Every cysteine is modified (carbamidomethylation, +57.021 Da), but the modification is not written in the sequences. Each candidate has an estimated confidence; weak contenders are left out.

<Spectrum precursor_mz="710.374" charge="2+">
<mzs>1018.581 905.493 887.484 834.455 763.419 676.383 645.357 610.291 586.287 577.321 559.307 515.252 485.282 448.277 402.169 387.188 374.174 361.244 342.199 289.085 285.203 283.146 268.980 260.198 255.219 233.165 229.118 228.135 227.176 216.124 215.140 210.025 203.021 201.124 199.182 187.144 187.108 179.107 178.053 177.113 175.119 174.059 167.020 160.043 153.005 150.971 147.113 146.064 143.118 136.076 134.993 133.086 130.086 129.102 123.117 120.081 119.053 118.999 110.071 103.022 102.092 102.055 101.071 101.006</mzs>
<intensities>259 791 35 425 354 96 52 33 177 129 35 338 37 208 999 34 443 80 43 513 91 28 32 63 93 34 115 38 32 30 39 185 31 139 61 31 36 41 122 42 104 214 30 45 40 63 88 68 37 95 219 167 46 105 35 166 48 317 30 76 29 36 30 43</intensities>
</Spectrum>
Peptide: (ac)-MDLLAASVESTLK, 99%
Elemental formula: C61H106N14O22S
Explained intensity: 70%
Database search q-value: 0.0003
Source protein: Bud site selection protein 27 (BUD27, P43573)
Location: 1-13
Precursor neutral mass: 1418.733 Da
Assigned peaks: imm(E) (102.06), y1-H2O (129.10), y1-NH3 (130.09), a1 (146.06), y1 (147.11), b1 (174.06), internal-SV (187.11), internal-TL-CO (187.14), internal-LL-CO (199.18), internal-DL-CO (201.12), internal-TL (215.14), internal-LL (227.18), internal-DL (229.12), y2 (260.20), b2 (289.09), y3 (361.24), a3 (374.17), internal-ASVE (387.19), b3 (402.17), y4 (448.28), b4 (515.25), y5-H2O (559.31), y5 (577.32), b5 (586.29), y6 (676.38), y7 (763.42), y8 (834.46), y9-H2O (887.48), y9 (905.49), y10 (1018.58)

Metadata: Species in the dataset: Chlamydomonas reinhardtii and Saccharomyces cerevisiae. Yeast grown in full glucose medium, glass-bead lysis, GFP-Trap pull-down, on-bead trypsin digest, C18 stage tips; 30 cm C18 column, 90 min gradient, Q Exactive HF, data-dependent top15 HCD. The digestion used trypsin. Data were collected on Q Exactive HF. Fragment peaks have been charge-reduced to 1+ wherever their charge could be determined.